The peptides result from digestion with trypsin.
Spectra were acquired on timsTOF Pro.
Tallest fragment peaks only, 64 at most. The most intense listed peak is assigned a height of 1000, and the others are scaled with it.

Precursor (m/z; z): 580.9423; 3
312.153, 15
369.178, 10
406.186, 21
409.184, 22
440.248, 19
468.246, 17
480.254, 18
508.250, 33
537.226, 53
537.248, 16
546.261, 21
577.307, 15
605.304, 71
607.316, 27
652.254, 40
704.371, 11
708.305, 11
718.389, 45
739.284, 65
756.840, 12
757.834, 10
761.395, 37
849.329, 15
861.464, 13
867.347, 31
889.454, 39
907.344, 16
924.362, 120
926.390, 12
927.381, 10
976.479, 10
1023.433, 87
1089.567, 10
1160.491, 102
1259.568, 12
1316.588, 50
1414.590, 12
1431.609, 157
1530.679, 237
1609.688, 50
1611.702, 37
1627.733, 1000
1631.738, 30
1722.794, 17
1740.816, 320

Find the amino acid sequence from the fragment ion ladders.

The precursor sits at m/z 580.9423 with charge 3+, so the neutral mass is 1739.805 Da.

y ions: C-terminus first, starting mass water plus a proton (19.018):
y? 406.186: +387.168 = a gap, left open
y? 537.226: +131.040 = M
y? 652.254: +115.028 = D
y? 739.284: +87.030 = S
y? 867.347: +128.063 = Q
y? 924.362: +57.015 = G
y? 1023.433: +99.071 = V
y? 1160.491: +137.058 = H
y? 1259.568: +99.077 = V
y? 1316.588: +57.020 = G
y? 1431.609: +115.021 = D
y? 1530.679: +99.070 = V
y? 1627.733: +97.054 = P
Intact peptide (MH+) less the final y ion: 113.08 = L/I

The b series goes from the N-terminus, and its starting value is a proton (1.007):
b? 718.389: +717.382 = a gap, left open
b? 1089.567: +371.178 = a gap, left open

From these steps alone: LPVDGVHVGQSDM[387.168]. Each L may be isoleucine.

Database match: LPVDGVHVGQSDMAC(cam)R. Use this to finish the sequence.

- AC(cam)R: calculated 387.169, observed 387.168
Peptide mass: 1739.808 Da (calculated).

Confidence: almost certain, 99%
Ions assigned: int PVD = 312.15, int PVDG = 369.18, y3+ = 406.19, int DGVH = 409.18, int PVDGV = 468.25, y4+ = 537.23, int PVDGVH = 605.30, y5+ = 652.25, b7+ = 718.39, y6+ = 739.28, y14-H2O++ = 756.84, y7-H2O+ = 849.33, y7+ = 867.35, y8-NH3+ = 907.34, y8+ = 924.36, y9+ = 1023.43, b11+ = 1089.57, y10+ = 1160.49, y11+ = 1259.57, y12+ = 1316.59, y13-NH3+ = 1414.59, y13+ = 1431.61, y14+ = 1530.68, y15+ = 1627.73, prec+ = 1740.82